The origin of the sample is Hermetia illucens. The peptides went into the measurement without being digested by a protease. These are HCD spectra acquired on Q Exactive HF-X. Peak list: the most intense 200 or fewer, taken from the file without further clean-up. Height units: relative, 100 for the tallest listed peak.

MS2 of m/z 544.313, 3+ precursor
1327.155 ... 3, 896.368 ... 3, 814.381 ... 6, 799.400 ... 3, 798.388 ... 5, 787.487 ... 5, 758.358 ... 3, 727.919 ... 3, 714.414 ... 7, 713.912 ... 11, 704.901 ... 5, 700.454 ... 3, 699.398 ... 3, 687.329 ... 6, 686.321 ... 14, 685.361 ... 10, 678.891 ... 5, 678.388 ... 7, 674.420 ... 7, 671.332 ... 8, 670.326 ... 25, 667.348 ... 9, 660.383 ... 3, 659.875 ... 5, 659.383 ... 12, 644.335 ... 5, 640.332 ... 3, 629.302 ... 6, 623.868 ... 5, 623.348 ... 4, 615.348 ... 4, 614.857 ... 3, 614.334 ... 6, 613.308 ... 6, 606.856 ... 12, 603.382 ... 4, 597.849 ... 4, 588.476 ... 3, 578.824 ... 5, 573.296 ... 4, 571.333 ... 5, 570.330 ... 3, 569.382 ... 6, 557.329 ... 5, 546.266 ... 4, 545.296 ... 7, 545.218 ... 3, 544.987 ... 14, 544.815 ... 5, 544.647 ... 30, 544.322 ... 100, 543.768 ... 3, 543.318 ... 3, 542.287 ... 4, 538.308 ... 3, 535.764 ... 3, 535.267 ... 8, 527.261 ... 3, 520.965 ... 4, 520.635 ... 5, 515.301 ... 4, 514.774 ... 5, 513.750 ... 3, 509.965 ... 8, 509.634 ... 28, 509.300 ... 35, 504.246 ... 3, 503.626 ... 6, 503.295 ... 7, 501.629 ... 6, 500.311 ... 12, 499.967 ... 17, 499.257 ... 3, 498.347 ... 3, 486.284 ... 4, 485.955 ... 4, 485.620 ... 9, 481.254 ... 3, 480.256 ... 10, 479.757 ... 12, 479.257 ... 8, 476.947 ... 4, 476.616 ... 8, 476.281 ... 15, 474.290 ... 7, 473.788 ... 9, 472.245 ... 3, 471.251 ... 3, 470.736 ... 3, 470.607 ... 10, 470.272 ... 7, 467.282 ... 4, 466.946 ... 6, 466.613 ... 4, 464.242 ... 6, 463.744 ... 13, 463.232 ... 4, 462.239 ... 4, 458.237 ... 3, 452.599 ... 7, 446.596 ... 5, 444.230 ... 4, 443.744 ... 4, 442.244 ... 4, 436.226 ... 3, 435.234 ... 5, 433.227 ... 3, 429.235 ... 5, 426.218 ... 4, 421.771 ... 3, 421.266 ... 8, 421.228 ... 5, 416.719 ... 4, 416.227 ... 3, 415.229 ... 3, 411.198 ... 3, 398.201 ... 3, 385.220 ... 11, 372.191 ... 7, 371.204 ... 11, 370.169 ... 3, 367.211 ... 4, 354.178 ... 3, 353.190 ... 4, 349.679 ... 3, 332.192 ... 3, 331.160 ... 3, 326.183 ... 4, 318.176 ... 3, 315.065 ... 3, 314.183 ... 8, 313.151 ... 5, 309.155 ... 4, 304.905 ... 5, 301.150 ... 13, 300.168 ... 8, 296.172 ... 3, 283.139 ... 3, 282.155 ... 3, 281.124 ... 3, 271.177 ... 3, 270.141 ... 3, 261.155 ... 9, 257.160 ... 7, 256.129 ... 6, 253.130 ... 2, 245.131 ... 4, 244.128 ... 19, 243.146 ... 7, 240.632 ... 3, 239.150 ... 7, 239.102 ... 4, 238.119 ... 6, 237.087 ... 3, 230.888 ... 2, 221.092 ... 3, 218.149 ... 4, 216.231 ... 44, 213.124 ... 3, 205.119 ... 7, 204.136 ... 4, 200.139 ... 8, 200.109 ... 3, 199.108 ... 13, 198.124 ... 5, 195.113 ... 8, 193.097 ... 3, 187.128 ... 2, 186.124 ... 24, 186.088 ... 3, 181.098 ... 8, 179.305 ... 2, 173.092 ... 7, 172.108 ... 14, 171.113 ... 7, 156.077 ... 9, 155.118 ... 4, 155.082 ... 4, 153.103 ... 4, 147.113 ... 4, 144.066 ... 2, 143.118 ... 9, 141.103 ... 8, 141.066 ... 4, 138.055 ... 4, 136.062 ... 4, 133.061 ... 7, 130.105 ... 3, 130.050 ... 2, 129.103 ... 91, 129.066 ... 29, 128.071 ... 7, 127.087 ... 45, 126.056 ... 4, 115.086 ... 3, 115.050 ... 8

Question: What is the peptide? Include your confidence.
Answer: AGGKAGKDSGKAKAKAVS
Match confidence: confident, 99%

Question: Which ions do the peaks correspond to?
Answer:
ion	m/z
b2	129.066
b3	186.088
y2	205.119
b4-H2O	296.172
b4	314.183
b5-H2O	367.211
b5	385.220
y9-H2O²⁺	421.266
y9-H2O²⁺+i	421.771
b6	442.244
y10²⁺	473.788
y10²⁺+i	474.290
b11²⁺	479.257
y16³⁺	501.629
b12²⁺	514.774
y17³⁺	520.635
y17³⁺+i	520.965
precursor-H2O³⁺	538.308
b7	570.330
b13²⁺	578.824
y6	603.382
b14²⁺	614.334
y13-H2O²⁺	614.857
y13-NH3²⁺	615.348
y13²⁺	623.868
y14²⁺	659.383
b8-H2O	667.348
y7	674.420
b15²⁺	678.388
b15²⁺+i	678.891
b8	685.361
b16-H2O²⁺	704.901
b16²⁺	713.912
b16²⁺+i	714.414